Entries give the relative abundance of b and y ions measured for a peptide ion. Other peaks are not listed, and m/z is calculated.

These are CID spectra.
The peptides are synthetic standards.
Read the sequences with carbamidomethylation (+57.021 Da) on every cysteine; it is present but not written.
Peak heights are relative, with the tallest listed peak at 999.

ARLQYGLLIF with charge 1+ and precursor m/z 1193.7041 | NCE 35
- 341.230 | 15 = b3
- 392.254 | 11 = y3
- 469.288 | 64 = b4
- 505.338 | 11 = y4
- 562.360 | 7 = y5
- 632.352 | 75 = b5
- 689.373 | 105 = b6
- 725.423 | 37 = y6
- 802.457 | 161 = b7
- 853.482 | 95 = y7
- 915.541 | 618 = b8
- 966.566 | 36 = y8
- 1028.625 | 999 = b9
- 1122.667 | 41 = y9

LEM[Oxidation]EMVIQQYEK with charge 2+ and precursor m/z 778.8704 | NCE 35
- 243.134 | 14 = b2
- 276.155 | 51 = y2
- 390.169 | 81 = b3
- 439.219 | 235 = y3
- 454.248 | 2 = y7²⁺
- 519.212 | 142 = b4
- 519.768 | 10 = y8²⁺
- 567.277 | 329 = y4
- 584.289 | 27 = y9²⁺
- 650.252 | 270 = b5
- 657.807 | 545 = y10²⁺
- 695.336 | 872 = y5
- 722.328 | 60 = y11²⁺
- 749.321 | 645 = b6
- 808.420 | 999 = y6
- 862.405 | 560 = b7
- 907.488 | 617 = y7
- 990.463 | 284 = b8
- 1038.529 | 311 = y8
- 1118.522 | 218 = b9
- 1167.571 | 284 = y9
- 1281.585 | 128 = b10
- 1314.607 | 99 = y10
- 1410.628 | 200 = b11
- 1443.649 | 3 = y11

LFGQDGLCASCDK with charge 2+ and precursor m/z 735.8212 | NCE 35
- 261.160 | 405 = b2
- 262.140 | 248 = y2
- 318.181 | 135 = b3
- 422.170 | 285 = y3
- 427.181 | 11 = y7²⁺
- 446.240 | 226 = b4
- 509.202 | 999 = y4
- 513.205 | 23 = y9²⁺
- 561.267 | 832 = b5
- 577.234 | 27 = y10²⁺
- 580.240 | 778 = y5
- 618.288 | 130 = b6
- 731.372 | 18 = b7
- 740.270 | 82 = y6
- 853.354 | 120 = y7
- 891.403 | 100 = b8
- 910.376 | 634 = y8
- 962.440 | 102 = b9
- 1025.403 | 262 = y9
- 1049.472 | 65 = b10
- 1153.461 | 20 = y10
- 1209.503 | 7 = b11
- 1210.483 | 166 = y11

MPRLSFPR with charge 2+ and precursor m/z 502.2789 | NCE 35
- 175.119 | 134 = y1
- 229.101 | 112 = b2
- 272.172 | 143 = y2
- 293.163 | 5 = b5²⁺
- 310.182 | 117 = y5²⁺
- 366.697 | 5 = b6²⁺
- 385.202 | 195 = b3
- 388.232 | 581 = y6²⁺
- 415.223 | 37 = b7²⁺
- 419.240 | 160 = y3
- 436.759 | 268 = y7²⁺
- 498.286 | 2 = b4
- 506.272 | 191 = y4
- 585.318 | 115 = b5
- 619.356 | 694 = y5
- 732.386 | 999 = b6
- 775.457 | 310 = y6
- 829.439 | 245 = b7
- 872.510 | 32 = y7

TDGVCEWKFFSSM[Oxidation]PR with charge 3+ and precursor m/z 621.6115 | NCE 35
- 175.119 | 1 = y1
- 210.107 | 1 = y3²⁺
- 217.082 | 75 = b2
- 253.623 | 9 = y4²⁺
- 272.172 | 82 = y2
- 274.103 | 49 = b3
- 297.139 | 11 = y5²⁺
- 370.673 | 39 = y6²⁺
- 373.172 | 72 = b4
- 419.207 | 30 = y3
- 444.208 | 43 = y7²⁺
- 506.239 | 139 = y4
- 508.255 | 94 = y8²⁺
- 533.202 | 36 = b5
- 562.247 | 78 = b9²⁺
- 593.271 | 439 = y5
- 601.295 | 159 = y9²⁺
- 635.782 | 26 = b10²⁺
- 662.245 | 25 = b6
- 665.816 | 135 = y10²⁺
- 679.298 | 41 = b11²⁺
- 740.340 | 202 = y6
- 745.831 | 913 = y11²⁺
- 795.366 | 91 = y12²⁺
- 796.331 | 61 = b13²⁺
- 823.876 | 999 = y13²⁺
- 844.858 | 7 = b14²⁺
- 848.324 | 78 = b7
- 881.390 | 101 = y14²⁺
- 887.408 | 113 = y7
- 976.419 | 50 = b8
- 1015.503 | 4 = y8
- 1123.488 | 32 = b9
- 1201.582 | 1 = y9
- 1270.556 | 6 = b10
- 1330.625 | 1 = y10
- 1357.588 | 1 = b11
- 1490.656 | 1 = y11

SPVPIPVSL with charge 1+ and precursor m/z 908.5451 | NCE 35
- 284.160 | 67 = b3
- 318.202 | 4 = y3
- 381.213 | 46 = b4
- 415.255 | 814 = y4
- 494.297 | 501 = b5
- 528.339 | 13 = y5
- 591.350 | 14 = b6
- 625.392 | 999 = y6
- 690.419 | 262 = b7
- 724.460 | 125 = y7
- 777.451 | 119 = b8
- 821.513 | 7 = y8

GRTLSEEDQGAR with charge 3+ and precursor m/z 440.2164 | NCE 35
- 152.092 | 2 = y3²⁺
- 158.092 | 5 = b3²⁺
- 175.119 | 84 = y1
- 214.130 | 22 = b2
- 214.634 | 22 = b4²⁺
- 216.122 | 65 = y4²⁺
- 246.156 | 72 = y2
- 258.150 | 51 = b5²⁺
- 273.635 | 149 = y5²⁺
- 303.178 | 509 = y3
- 315.178 | 8 = b3
- 322.672 | 110 = b6²⁺
- 338.156 | 96 = y6²⁺
- 387.193 | 283 = b7²⁺
- 402.678 | 991 = y7²⁺
- 428.262 | 999 = b4
- 431.236 | 679 = y4
- 444.707 | 27 = b8²⁺
- 446.194 | 9 = y8²⁺
- 508.736 | 483 = b9²⁺
- 515.294 | 192 = b5
- 537.247 | 163 = b10²⁺
- 546.263 | 374 = y5
- 572.765 | 362 = b11²⁺
- 631.310 | 45 = y11²⁺
- 644.336 | 164 = b6
- 675.306 | 113 = y6
- 773.379 | 115 = b7
- 804.348 | 23 = y7
- 888.406 | 14 = b8
- 891.380 | 4 = y8

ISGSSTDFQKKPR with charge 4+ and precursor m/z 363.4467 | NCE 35
- 134.094 | 1 = y3³⁺
- 175.119 | 4 = y1
- 200.637 | 3 = y3²⁺
- 201.123 | 63 = b2
- 219.478 | 1 = y5³⁺
- 258.145 | 18 = b3
- 264.684 | 3 = y4²⁺
- 268.501 | 30 = y6³⁺
- 272.172 | 12 = y2
- 306.843 | 23 = y7³⁺
- 340.526 | 39 = y8³⁺
- 369.537 | 16 = y9³⁺
- 393.872 | 12 = b11³⁺
- 398.547 | 45 = y10³⁺
- 400.267 | 7 = y3
- 402.248 | 72 = y6²⁺
- 417.554 | 440 = y11³⁺
- 426.223 | 13 = b12³⁺
- 432.209 | 12 = b5
- 446.565 | 999 = y12³⁺
- 459.761 | 134 = y7²⁺
- 510.285 | 45 = y8²⁺
- 526.256 | 1 = b10²⁺
- 528.362 | 6 = y4
- 533.257 | 2 = b6
- 553.801 | 107 = y9²⁺
- 590.304 | 1 = b11²⁺
- 597.317 | 84 = y10²⁺
- 625.828 | 21 = y11²⁺
- 638.830 | 1 = b12²⁺
- 648.284 | 4 = b7
- 656.420 | 1 = y5
- 669.344 | 1 = y12²⁺
- 923.411 | 1 = b9

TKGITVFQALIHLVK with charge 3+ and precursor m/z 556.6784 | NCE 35
- 180.136 | 3 = y3²⁺
- 200.631 | 10 = b4²⁺
- 230.150 | 60 = b2
- 246.181 | 21 = y2
- 251.155 | 20 = b5²⁺
- 287.171 | 14 = b3
- 305.208 | 8 = y5²⁺
- 359.265 | 28 = y3
- 361.750 | 43 = y6²⁺
- 374.224 | 23 = b7²⁺
- 397.268 | 25 = y7²⁺
- 400.255 | 31 = b4
- 438.253 | 32 = b8²⁺
- 461.298 | 32 = y8²⁺
- 496.324 | 110 = y4
- 501.303 | 44 = b5
- 530.313 | 53 = b10²⁺
- 534.832 | 130 = y9²⁺
- 584.366 | 25 = y10²⁺
- 586.856 | 11 = b11²⁺
- 600.372 | 76 = b6
- 609.408 | 129 = y5
- 634.890 | 145 = y11²⁺
- 655.385 | 29 = b12²⁺
- 691.432 | 36 = y12²⁺
- 711.927 | 92 = b13²⁺
- 719.943 | 999 = y13²⁺
- 722.492 | 97 = y6
- 747.440 | 83 = b7
- 761.461 | 160 = b14²⁺
- 783.990 | 37 = y14²⁺
- 793.529 | 113 = y7
- 875.499 | 17 = b8
- 921.588 | 27 = y8
- 946.536 | 19 = b9
- 1059.620 | 11 = b10
- 1068.656 | 13 = y9
- 1172.704 | 2 = b11
- 1268.772 | 1 = y11

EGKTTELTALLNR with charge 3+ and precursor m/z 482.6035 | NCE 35
- 145.085 | 5 = y2²⁺
- 158.087 | 1 = b3²⁺
- 175.119 | 18 = y1
- 187.071 | 4 = b2
- 201.627 | 9 = y3²⁺
- 258.169 | 77 = y4²⁺
- 259.134 | 3 = b5²⁺
- 289.162 | 363 = y2
- 293.687 | 102 = y5²⁺
- 315.166 | 22 = b3
- 323.656 | 12 = b6²⁺
- 344.211 | 195 = y6²⁺
- 380.198 | 60 = b7²⁺
- 400.753 | 55 = y7²⁺
- 402.246 | 999 = y3
- 430.722 | 213 = b8²⁺
- 465.274 | 67 = y8²⁺
- 466.240 | 370 = b9²⁺
- 515.330 | 643 = y4
- 517.262 | 59 = b5
- 522.782 | 446 = b10²⁺
- 566.322 | 7 = y10²⁺
- 579.324 | 174 = b11²⁺
- 586.367 | 311 = y5
- 630.370 | 10 = y11²⁺
- 636.346 | 36 = b12²⁺
- 646.304 | 42 = b6
- 687.415 | 105 = y6
- 759.388 | 72 = b7
- 800.499 | 13 = y7
- 860.436 | 36 = b8
- 931.473 | 73 = b9
- 1044.557 | 8 = b10

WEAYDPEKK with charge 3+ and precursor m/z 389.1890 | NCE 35
- 138.108 | 28 = y2²⁺
- 147.113 | 19 = y1
- 251.155 | 999 = y4²⁺
- 275.208 | 72 = y2
- 308.669 | 16 = y5²⁺
- 316.129 | 100 = b2
- 387.166 | 1 = b3
- 390.200 | 2 = y6²⁺
- 404.250 | 16 = y3
- 425.719 | 352 = y7²⁺
- 490.240 | 184 = y8²⁺
- 501.303 | 107 = y4
- 510.227 | 18 = b8²⁺
- 550.230 | 14 = b4
- 616.330 | 18 = y5
- 665.257 | 102 = b5
- 762.309 | 2 = b6
- 779.393 | 4 = y6
- 850.430 | 1 = y7
- 891.352 | 7 = b7

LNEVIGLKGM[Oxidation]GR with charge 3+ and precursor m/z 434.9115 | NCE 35
- 175.119 | 6 = y1
- 218.602 | 1 = y4²⁺
- 228.134 | 130 = b2
- 232.140 | 2 = y2
- 282.650 | 35 = y5²⁺
- 339.192 | 17 = y6²⁺
- 357.177 | 54 = b3
- 367.703 | 232 = y7²⁺
- 379.176 | 12 = y3
- 424.245 | 442 = y8²⁺
- 436.197 | 1 = y4
- 456.245 | 30 = b4
- 473.779 | 160 = y9²⁺
- 536.297 | 1 = b10²⁺
- 538.300 | 999 = y10²⁺
- 564.292 | 24 = y5
- 569.329 | 15 = b5
- 595.322 | 565 = y11²⁺
- 626.351 | 3 = b6
- 677.376 | 1 = y6
- 734.398 | 3 = y7
- 739.435 | 4 = b7
- 847.482 | 2 = y8
- 946.550 | 1 = y9

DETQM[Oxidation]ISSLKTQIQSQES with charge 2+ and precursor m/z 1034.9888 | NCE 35
- 346.124 | 19 = b3
- 363.151 | 41 = y3
- 450.183 | 125 = y4
- 474.183 | 27 = b4
- 575.276 | 14 = b10²⁺
- 578.242 | 208 = y5
- 581.309 | 12 = y10²⁺
- 621.218 | 83 = b5
- 668.341 | 22 = y12²⁺
- 689.830 | 39 = b12²⁺
- 691.326 | 114 = y6
- 734.303 | 179 = b6
- 746.372 | 22 = b13²⁺
- 798.401 | 65 = y14²⁺
- 810.401 | 118 = b14²⁺
- 819.384 | 87 = y7
- 821.335 | 165 = b7
- 853.917 | 111 = b15²⁺
- 862.430 | 189 = y15²⁺
- 912.954 | 215 = y16²⁺
- 917.946 | 384 = b16²⁺
- 920.432 | 266 = y8
- 977.475 | 362 = y17²⁺
- 982.467 | 999 = b17²⁺
- 1021.451 | 265 = b9